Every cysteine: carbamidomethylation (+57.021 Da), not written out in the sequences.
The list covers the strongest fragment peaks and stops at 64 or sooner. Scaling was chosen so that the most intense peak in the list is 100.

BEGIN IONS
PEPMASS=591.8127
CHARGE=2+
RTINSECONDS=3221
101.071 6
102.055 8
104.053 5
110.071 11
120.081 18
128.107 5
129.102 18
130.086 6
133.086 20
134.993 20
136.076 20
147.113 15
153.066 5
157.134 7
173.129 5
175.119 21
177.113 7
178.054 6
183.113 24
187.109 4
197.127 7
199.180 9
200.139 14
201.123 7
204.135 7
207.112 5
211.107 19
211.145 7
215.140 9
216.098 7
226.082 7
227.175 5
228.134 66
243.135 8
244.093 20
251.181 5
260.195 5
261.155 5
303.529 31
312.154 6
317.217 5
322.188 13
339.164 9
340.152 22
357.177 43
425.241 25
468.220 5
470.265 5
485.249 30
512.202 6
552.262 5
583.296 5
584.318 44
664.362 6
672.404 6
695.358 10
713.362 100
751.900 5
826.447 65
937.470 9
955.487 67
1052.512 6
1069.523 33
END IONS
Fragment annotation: 713.362 = y5+, 955.487 = y7+, 228.134 = b2+, 826.447 = y6+, 584.318 = y4+, 357.177 = b3+, 1069.523 = y8+, 485.249 = y3+, 340.152 = b3-NH3+, 175.119 = y1+, 136.076 = Y immonium, 244.093 = int NE, 211.107 = b2-NH3+, 120.081 = F immonium, 200.139 = a2+, 322.188 = y2+, 695.358 = y5-H2O+, 937.470 = y7-H2O+, 339.164 = b3-H2O+, 215.140 = int EL-CO, 243.135 = int EL, 102.055 = E immonium, 216.098 = int NE-CO, 226.082 = int NE-H2O, 1052.512 = y8-NH3+, 468.220 = y3-NH3+, 583.296 = precursor-NH3++, 470.265 = b4+
Potential peptides:
1. LNELEVYFR, confident
Calculated mass: 1181.6081 Da
Precursor mass error: +2.3 ppm
Share of listed intensity explained: 68%
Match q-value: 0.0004
Observed mass: 1181.611 Da
Stretches of unproven order: none

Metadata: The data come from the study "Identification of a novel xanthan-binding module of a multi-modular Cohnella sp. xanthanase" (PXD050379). Organism of origin: Cohnella sp. Experimental condition: strain: 56 VKM B-36720; genome: JAZDQE000000000; material: culture supernatant (secretome); extract: in-gel tryptic digest. Proteolytic enzyme: trypsin. The fragmentation method was HCD, and the measurements were made on Q Exactive HF.